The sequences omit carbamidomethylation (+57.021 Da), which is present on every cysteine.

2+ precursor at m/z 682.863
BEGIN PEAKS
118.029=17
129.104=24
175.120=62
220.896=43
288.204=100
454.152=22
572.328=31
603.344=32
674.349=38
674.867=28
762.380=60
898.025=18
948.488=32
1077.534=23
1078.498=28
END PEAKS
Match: RFLETDVSEIR (0.90)
Share of listed intensity explained: 62%; Cleavages seen: 4 of 10; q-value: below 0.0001; Order not fixed by the main ion series: R1-D6, V7-S8
Explained peaks: 288.204: y2, 175.120: y1, 762.380: b6, 674.349: p-NH3++, 948.488: b8, 603.344: y5, 1077.534: b9

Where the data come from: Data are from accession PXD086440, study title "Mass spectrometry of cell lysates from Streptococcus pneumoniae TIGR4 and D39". The study covers Streptococcus pneumoniae TIGR4 and Streptococcus pneumoniae D39. Filtered lysates separated on Superdex 75 SEC; fractions 4-5 concentrated (10 kDa cutoff), run on 12% SDS-PAGE, Coomassie-stained bands excised and trypsin-digested; LC-MS/MS on Q Exactive HF. Proteolysis: trypsin. Mass spectrometer: Q Exactive HF.